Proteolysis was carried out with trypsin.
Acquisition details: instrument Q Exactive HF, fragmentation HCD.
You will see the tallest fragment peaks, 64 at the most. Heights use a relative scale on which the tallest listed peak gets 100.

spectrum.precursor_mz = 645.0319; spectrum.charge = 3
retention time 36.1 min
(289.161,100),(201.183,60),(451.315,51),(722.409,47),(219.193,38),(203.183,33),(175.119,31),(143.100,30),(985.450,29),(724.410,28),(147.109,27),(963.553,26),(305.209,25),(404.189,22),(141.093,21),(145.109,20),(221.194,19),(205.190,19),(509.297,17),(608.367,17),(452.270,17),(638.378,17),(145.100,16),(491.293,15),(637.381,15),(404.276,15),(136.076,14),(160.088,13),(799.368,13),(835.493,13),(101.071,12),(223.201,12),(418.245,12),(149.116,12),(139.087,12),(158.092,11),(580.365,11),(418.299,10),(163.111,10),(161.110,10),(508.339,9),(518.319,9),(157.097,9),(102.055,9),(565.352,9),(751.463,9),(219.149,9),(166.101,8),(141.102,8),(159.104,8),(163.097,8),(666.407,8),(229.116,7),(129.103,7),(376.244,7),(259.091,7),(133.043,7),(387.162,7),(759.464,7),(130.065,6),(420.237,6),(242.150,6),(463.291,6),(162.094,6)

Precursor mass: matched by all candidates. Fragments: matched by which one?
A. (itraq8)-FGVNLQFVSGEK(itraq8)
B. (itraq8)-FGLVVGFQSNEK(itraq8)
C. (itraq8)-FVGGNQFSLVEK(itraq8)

(itraq8)-FGVNLQFVSGEK(itraq8), listed as A. The b and y ions that match come to 8 for A, 3 for B and 3 for C.

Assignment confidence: strong
Peak identities: y1 451.32 | y3 637.38 | y4 724.41 | b2 509.30 | b3 608.37 | b4 722.41 | b5 835.49 | b6 963.55 | b2-H2O 491.29 | Q immonium 101.07 | E immonium 102.06 | cleaved tag 305.21